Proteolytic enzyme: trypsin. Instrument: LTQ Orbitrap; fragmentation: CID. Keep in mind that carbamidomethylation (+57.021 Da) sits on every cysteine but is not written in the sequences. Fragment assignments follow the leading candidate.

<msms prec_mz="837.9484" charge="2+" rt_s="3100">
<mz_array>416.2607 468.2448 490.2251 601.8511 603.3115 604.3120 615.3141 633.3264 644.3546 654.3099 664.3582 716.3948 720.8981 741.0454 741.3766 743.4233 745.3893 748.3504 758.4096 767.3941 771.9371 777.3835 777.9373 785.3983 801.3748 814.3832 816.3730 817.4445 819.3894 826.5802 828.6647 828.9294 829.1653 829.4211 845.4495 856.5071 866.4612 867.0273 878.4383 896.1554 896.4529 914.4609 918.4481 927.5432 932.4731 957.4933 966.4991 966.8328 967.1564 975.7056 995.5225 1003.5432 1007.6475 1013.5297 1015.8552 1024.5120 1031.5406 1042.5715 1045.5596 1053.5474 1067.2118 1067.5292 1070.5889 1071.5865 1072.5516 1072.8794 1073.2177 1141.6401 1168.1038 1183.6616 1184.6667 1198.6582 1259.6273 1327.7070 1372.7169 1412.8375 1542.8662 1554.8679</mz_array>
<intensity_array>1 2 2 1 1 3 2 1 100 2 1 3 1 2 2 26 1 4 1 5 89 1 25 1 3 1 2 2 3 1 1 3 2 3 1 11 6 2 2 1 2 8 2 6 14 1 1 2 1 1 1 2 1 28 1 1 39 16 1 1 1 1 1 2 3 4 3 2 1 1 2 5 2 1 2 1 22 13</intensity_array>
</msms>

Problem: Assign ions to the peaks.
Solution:
| m/z | ion |
|---|---|
| 416.2607 | y3 |
| 644.3546 | y5 |
| 743.4233 | y6 |
| 856.5071 | y7 |
| 927.5432 | y8 |
| 1042.5715 | y9 |
| 1141.6401 | y10 |
| 1198.6582 | y11 |
| 1327.7070 | y12 |
| 664.3582 | y12++ |
| 720.8981 | y13++ |
| 633.3264 | b6 |
| 748.3504 | b7 |
| 819.3894 | b8 |
| 932.4731 | b9 |
| 1031.5406 | b10 |
| 1259.6273 | b12 |
| 1372.7169 | b13 |
| 615.3141 | b6-H2O |
| 801.3748 | b8-H2O |
| 914.4609 | b9-H2O |
| 1013.5297 | b10-H2O |
| 1003.5432 | a10 |

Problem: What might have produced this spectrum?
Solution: FSIEGVDALVPMLQR (near certain)

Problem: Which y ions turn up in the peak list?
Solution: y3, y5, y6, y7, y8, y9, y10, y11, y12 and y13.

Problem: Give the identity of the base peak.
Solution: Assignment for m/z 644.3546: y5, i.e. the last 5 residues (PMLQR), charge 1+.